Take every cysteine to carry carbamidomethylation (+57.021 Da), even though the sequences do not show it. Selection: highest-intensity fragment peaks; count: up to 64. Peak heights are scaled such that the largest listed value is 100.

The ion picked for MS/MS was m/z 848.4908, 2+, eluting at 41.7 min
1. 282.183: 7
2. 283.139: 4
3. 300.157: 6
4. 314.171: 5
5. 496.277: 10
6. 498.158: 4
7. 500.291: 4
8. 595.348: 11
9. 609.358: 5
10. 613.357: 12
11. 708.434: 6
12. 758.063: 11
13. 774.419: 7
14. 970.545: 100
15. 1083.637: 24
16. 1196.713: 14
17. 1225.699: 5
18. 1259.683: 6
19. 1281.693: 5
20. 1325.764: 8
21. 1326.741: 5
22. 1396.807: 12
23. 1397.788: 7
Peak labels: 774.419 (y6) | 970.545 (y8) | 1083.637 (y9) | 1196.713 (y10) | 1325.764 (y11) | 1396.807 (y12) | 613.357 (b6) | 282.183 (b3-H2O) | 595.348 (b6-H2O) | 708.434 (b7-H2O) | 300.157 (int VAE) | 314.171 (int AEL)
Putative peptide: VTVAELLPVVVTWNR
Probability correct: 90%
Next best: none in contention
Chemical formula: C79H130N20O21
Precursor error: -2.9 ppm
Intensity explained: 76%
Backbone bonds with an ion: 6 of 14
Organism: Myxococcus xanthus
Measured neutral mass: 1694.967 Da
Order not shown by the fragments: V1-V3, P8-V9, V10-R15

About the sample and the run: Sample source (organism): Myxococcus xanthus DK 1622. Sample conditions: strain: DK1622 background; material: cells. The peptides result from digestion with trypsin. Spectra were recorded on Orbitrap Exploris 480 using HCD fragmentation.